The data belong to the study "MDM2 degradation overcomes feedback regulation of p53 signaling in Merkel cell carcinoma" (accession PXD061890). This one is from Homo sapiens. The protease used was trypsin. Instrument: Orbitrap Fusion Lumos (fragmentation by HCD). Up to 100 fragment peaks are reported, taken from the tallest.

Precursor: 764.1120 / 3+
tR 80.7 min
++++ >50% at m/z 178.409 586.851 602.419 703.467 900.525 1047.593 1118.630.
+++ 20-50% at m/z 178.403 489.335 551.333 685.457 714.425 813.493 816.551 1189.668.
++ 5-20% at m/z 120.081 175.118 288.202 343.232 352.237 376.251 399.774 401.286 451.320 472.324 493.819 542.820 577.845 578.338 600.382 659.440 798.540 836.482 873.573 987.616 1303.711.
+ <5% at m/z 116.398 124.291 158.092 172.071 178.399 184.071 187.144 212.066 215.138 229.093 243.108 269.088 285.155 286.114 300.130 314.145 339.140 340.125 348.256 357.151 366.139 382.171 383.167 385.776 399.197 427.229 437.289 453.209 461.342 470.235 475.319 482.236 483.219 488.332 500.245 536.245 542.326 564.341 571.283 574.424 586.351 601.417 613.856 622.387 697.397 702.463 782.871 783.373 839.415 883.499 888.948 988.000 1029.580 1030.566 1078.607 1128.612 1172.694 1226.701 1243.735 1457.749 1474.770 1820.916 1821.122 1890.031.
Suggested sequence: [+304.2071]-ALITLGNNAAFSVNQAIIR
Match confidence: 0.99
Modifications: a TMTpro tag on the N-terminus
Precursor error: +0.5 ppm
Share of listed intensity explained: 64%
Cleavages seen: 18 of 18
Protein: Armadillo repeat-containing protein 10 (ARMC10, Q8N2F6)
Taxon: Homo sapiens
Stretches of unproven order: none
Ion assignments: 1047.593 is y9, 1118.630 is y10, 900.525 is y8, 602.419 is b3, 703.467 is b4, 489.335 is b2, 685.457 is b4-H2O, 714.425 is y6, 1189.668 is y11, 816.551 is b5, 813.493 is y7, 873.573 is b6, 376.251 is b1, 175.118 is y1, 120.081 is imm F, 987.616 is b7, 288.202 is y2, 798.540 is b5-H2O, 472.324 is y4, 401.286 is y3, 600.382 is y5, 1303.711 is y12, 187.144 is internal IT-CO, 357.151 is internal GNNA, 300.130 is internal NNA, 1030.566 is y9-NH3, 1474.770 is y14, 314.145 is internal NQA, 229.093 is internal NN, 1243.735 is b10, 1029.580 is y9-H2O, 158.092 is y1-NH3, 574.424 is a3, 243.108 is internal NQ, 285.155 is internal LGN, 1457.749 is y14-NH3, 1890.031 is b16, 286.114 is internal GNN, 461.342 is a2, 399.197 is internal LGNN, 1172.694 is b9, 883.499 is y8-NH3, 1226.701 is b10-NH3, 215.138 is internal IT, 427.229 is internal NQAI, 172.071 is internal GN, 697.397 is y6-NH3, 348.256 is a1